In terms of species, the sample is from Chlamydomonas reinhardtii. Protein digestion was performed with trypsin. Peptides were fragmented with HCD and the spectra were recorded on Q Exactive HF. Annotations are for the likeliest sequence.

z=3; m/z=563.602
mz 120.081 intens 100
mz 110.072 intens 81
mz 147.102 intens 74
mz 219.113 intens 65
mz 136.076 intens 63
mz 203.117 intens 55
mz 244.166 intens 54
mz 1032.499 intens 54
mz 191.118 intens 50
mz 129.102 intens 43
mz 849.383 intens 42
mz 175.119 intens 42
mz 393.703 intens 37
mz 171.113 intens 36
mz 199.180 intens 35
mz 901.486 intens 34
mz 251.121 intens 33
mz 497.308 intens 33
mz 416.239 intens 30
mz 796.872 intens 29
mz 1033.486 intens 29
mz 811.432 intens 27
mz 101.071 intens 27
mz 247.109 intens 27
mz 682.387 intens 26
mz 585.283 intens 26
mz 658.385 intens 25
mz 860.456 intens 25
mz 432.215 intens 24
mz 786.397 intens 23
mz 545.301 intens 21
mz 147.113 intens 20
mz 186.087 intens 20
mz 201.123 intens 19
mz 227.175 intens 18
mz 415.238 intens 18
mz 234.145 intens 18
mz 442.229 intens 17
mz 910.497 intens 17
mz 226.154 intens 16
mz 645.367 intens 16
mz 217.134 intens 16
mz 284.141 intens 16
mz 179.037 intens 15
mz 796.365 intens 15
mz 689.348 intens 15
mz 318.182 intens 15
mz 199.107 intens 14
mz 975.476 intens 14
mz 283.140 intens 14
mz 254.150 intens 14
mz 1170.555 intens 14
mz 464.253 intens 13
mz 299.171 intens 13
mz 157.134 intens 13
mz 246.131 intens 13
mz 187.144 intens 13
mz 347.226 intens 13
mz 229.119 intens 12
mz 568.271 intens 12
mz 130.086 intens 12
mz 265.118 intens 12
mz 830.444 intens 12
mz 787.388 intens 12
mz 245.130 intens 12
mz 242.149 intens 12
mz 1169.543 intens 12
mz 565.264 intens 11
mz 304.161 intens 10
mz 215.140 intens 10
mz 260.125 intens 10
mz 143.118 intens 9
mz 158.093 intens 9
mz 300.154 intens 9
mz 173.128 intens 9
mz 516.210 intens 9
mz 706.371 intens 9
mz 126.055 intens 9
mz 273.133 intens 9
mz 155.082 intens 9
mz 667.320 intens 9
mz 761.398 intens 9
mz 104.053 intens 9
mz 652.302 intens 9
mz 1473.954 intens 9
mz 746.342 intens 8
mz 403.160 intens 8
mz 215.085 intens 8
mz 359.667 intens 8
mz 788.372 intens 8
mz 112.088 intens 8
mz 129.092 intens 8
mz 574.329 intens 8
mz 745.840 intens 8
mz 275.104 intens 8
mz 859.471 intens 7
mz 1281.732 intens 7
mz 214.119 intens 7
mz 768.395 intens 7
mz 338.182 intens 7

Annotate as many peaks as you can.
- 101.071: Q immonium
- 110.072: H immonium
- 112.088: R-NH3 immonium
- 136.076: Y immonium
- 158.093: y1-NH3
- 171.113: a2
- 175.119: y1
- 199.107: b2
- 260.125: internal TGT
- 304.161: y2
- 516.210: b10^2
- 545.301: y4
- 585.283: y10^2
- 658.385: y5
- 745.840: y13^2
- 746.342: y13^2 13C
- 796.365: y14^2
- 796.872: y14^2 13C
- 860.456: y7
- 975.476: y8
- 1032.499: y9
- 1169.543: y10
- 1170.555: y10 13C

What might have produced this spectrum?
* PTGTYHGDSDLQLER (confidence 99%)

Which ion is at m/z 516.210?
m/z: 516.210 | Ion: b10^2 | Description: the first 10 residues (PTGTYHGDSD), charge 2+